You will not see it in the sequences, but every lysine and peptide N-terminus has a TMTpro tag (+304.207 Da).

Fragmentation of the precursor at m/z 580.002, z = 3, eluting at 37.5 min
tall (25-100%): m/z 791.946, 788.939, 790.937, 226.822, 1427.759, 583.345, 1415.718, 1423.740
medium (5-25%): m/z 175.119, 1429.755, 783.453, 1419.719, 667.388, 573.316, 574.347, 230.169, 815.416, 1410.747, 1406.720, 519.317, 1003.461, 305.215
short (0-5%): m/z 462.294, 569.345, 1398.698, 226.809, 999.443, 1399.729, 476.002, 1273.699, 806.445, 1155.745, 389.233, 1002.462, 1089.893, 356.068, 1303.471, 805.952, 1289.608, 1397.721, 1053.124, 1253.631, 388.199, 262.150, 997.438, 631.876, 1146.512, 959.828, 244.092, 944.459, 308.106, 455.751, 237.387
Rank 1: GKENQPAMVR
Match probability: 99%
Lower-ranked matches: n/a
Intensity explained: 19%; Backbone bonds with an ion: 7 of 9; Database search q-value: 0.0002; Precursor neutral mass: 1736.984 Da; Order not fixed by the main ion series: G1-K2, M8-V9
Fragment ions: 175.119 = y1, 305.215 = whole tag, 388.199 = y3-NH3, 462.294 = b3²⁺, 519.317 = b4²⁺, 573.316 = y5, 574.347 = b5-H2O²⁺, 583.345 = b5²⁺, 631.876 = b6²⁺, 667.388 = b7²⁺, 815.416 = y7, 944.459 = y8

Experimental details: The digest was prepared with trypsin. The peptides were measured on Orbitrap Fusion Lumos.